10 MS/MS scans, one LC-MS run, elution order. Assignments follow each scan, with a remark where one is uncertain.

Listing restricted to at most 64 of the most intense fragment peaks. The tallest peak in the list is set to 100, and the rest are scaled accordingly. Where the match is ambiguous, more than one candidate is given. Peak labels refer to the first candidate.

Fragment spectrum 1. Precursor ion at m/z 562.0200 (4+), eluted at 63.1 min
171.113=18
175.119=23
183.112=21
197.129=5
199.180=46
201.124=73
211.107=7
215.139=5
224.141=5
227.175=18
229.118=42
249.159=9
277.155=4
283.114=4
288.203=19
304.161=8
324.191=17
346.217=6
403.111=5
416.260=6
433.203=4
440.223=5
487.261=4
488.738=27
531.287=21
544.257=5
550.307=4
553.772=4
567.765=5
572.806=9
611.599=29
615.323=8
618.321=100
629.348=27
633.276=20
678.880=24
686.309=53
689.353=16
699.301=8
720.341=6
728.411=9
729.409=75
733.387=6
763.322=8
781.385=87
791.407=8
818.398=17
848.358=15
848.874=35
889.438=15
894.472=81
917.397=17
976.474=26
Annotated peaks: b2 at 171.11, y1 at 175.12, y2 at 304.16, y3 at 433.20, y8^2 at 488.74, y9-H2O^2 at 544.26, y15^3 at 611.60, y10^2 at 633.28, y5 at 689.35, y12^2 at 763.32, y6 at 818.40, y14^2 at 848.36, y7 at 889.44, y8 at 976.47
Potential peptides:
1) GIQLHGLEMC[Carbamidomethyl]ESAEKQEER picked at isotope +1, probability 95%

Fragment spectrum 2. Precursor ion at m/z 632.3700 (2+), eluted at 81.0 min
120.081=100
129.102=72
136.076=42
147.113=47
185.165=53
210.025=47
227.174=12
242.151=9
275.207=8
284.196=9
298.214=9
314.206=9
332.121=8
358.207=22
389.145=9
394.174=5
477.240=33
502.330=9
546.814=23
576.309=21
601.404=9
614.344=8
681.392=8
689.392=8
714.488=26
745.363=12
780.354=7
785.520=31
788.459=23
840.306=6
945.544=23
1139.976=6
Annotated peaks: imm(F) at 120.08, y1-H2O at 129.10, y1 at 147.11, y2 at 275.21, int AIV at 284.20, y4 at 502.33, y9^2 at 546.81, y5 at 601.40, y6 at 714.49, y7 at 785.52, y8 at 945.54
Potential peptides:
1) GLFC[Carbamidomethyl]AIVINKK picked at isotope +1, probability 99%

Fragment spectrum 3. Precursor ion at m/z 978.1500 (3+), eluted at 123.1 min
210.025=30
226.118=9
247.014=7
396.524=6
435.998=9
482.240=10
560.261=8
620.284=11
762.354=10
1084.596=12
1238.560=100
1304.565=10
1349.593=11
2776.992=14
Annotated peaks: int PQ at 226.12, y6 at 762.35, b11 at 1084.60, y10 at 1238.56, y11-NH3 at 1349.59
Potential peptides:
1) AKGEVVNVSSIGAGPQAQPTFMYYAMSK picked at isotope +1, probability 50%

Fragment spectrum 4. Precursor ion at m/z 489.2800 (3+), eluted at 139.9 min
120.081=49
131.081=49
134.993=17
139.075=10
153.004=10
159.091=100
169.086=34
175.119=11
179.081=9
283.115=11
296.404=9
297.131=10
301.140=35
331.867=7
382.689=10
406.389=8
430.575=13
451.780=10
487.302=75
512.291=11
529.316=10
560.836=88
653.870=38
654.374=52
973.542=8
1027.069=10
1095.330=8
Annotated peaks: imm(F) at 120.08, a2 at 131.08, imm(W) at 159.09, y1 at 175.12, y7^2 at 451.78, y8^2 at 487.30, y4-NH3 at 512.29, y4 at 529.32, y9^2 at 560.84, y10^2 at 653.87, y10^2 isotope at 654.37
Potential peptides:
1) SAWFAIFLPTRR picked at isotope +1, probability 99%

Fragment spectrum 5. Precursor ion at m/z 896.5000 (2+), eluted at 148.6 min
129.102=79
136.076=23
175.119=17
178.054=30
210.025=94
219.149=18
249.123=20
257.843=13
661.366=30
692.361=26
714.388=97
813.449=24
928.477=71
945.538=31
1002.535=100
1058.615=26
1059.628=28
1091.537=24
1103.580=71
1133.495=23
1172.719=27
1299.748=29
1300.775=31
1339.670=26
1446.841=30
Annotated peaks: y1 at 175.12, y8 at 945.54, y9 at 1058.62, y12 at 1299.75, y13 at 1446.84
Potential peptides:
1) SKEFGALLNETISLIR picked at isotope +1, probability 90%

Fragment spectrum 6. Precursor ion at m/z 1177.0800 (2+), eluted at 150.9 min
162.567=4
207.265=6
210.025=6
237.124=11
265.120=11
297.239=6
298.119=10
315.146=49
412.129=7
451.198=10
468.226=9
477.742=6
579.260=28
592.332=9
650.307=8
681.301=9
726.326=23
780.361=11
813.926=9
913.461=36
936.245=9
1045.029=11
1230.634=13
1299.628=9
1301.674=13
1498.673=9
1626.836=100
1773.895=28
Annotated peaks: a2 at 237.12, b2 at 265.12, int WQ at 315.15, b3 at 451.20, b4 at 579.26, y5 at 592.33, b5 at 726.33, y15^2 at 813.93, y8 at 913.46, y11 at 1230.63, y12 at 1301.67, y15 at 1626.84, y16 at 1773.90
Potential peptides:
1) TYWQFPLDAFAVGTYSETKK picked at isotope +1, probability 90%

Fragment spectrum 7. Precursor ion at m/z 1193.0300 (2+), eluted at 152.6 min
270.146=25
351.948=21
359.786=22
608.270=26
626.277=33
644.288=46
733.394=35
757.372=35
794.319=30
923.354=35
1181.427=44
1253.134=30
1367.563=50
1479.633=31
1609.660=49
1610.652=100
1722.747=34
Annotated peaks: b3-H2O at 270.15, b7-H2O at 644.29, b8-H2O at 757.37, y7 at 794.32, y8 at 923.35, y10 at 1181.43, y12 at 1367.56, y14 at 1609.66, y14 isotope at 1610.65, y15 at 1722.75
Potential peptides:
1) STVESSAILESVEEESADSHMF picked at isotope +1, probability 90%

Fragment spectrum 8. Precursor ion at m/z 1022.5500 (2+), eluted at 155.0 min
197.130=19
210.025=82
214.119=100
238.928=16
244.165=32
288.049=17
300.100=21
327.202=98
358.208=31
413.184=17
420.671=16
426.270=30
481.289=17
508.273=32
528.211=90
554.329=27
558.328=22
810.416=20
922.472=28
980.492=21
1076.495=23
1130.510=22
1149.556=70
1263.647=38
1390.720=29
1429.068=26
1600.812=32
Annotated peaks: b2 at 214.12, b3 at 327.20, b4 at 426.27, y4 at 508.27, b5 at 554.33, y10 at 1149.56, y14-NH3 at 1600.81
Potential peptides:
1) VNIVQVQILDNPAMFVDK picked at isotope +1, probability 90%

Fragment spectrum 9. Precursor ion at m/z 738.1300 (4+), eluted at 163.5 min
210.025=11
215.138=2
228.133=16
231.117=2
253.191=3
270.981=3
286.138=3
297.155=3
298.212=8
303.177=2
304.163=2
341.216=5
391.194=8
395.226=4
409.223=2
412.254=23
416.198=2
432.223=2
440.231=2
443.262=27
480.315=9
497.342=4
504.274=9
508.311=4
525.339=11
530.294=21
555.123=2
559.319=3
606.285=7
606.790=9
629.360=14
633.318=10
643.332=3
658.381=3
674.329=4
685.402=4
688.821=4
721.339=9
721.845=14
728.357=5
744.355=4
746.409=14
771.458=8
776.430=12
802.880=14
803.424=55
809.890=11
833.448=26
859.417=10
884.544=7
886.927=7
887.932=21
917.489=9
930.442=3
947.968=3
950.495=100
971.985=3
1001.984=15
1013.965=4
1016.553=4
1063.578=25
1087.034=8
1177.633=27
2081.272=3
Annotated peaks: b2 at 231.12, int GID at 286.14, int PAQ at 297.16, int GFV at 304.16, y4 at 443.26, y5 at 530.29, y6 at 629.36, b11^2 at 721.34, b11^2 isotope at 721.85, y7 at 776.43, b12^2 at 802.88, y8 at 833.45, b13^2 at 859.42, b14^2 at 887.93, y24^3 at 950.50, b16^2 at 1001.98, b18^2 at 1087.03
Potential peptides:
1) VMPHFRPWFENYLGIDLGFVSPAQK picked at isotope +1, probability 99%

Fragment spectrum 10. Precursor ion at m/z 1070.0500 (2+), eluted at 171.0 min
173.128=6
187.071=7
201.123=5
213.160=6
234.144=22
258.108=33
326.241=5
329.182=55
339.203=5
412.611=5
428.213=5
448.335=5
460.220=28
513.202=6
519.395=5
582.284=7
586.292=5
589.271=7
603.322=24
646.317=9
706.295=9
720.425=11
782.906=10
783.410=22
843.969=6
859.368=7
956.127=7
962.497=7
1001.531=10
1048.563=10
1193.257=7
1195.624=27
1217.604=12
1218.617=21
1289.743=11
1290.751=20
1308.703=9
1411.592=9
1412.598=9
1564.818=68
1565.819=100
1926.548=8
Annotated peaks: b2 at 187.07, y2 at 234.14, b3 at 258.11, b5 at 428.21, y6 at 720.43, y13-NH3^2 at 782.91, y13-NH3^2 isotope at 783.41, y9 at 1048.56, y10 at 1195.62, y11 at 1308.70, y13-NH3 at 1564.82, y13-NH3 isotope at 1565.82
Potential peptides:
1) DAAVAESWLFAQEPYLISK picked at isotope +1, probability 90%

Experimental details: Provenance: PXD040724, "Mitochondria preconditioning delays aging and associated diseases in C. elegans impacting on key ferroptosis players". Material from Caenorhabditis elegans was analysed. Sample conditions: material: whole worms; extract: tryptic digest of worm lysate. Digested with trypsin. The instrument in this experiment was Q Exactive.